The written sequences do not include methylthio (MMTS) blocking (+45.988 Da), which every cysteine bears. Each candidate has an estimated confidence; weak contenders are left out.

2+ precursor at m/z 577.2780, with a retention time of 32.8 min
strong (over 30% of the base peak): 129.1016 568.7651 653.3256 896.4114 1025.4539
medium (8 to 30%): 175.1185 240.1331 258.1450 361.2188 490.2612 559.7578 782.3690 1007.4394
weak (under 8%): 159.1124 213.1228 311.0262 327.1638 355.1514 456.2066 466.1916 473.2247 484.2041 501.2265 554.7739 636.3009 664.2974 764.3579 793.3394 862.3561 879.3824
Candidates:
1. KENEYESVR (confidence 99%)
Elemental formula: C48H76N14O19 | Calculated monoisotopic mass: 1152.5411 Da | Precursor mass error: +0.3 ppm | Intensity explained: 85% | Bonds covered: 7 of 8 | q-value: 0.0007 | Neutral mass: 1152.541 Da | Order not shown by the fragments: S7-V8
Identified fragments: 175.1185 y(1), 240.1331 b(2)-H2O, 258.1450 b(2), 327.1638 y(5)++, 361.2188 y(3), 484.2041 b(4)-NH3, 490.2612 y(4), 501.2265 b(4), 568.7651 parent-NH3++, 636.3009 y(5)-NH3, 653.3256 y(5), 664.2974 b(5), 764.3579 y(6)-H2O, 782.3690 y(6), 793.3394 b(6), 862.3561 b(7)-H2O, 879.3824 y(7)-NH3, 896.4114 y(7), 1007.4394 y(8)-H2O, 1025.4539 y(8)

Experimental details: The peptides come from proteins digested with trypsin. The mass spectrometer used for acquisition was LTQ Orbitrap Elite.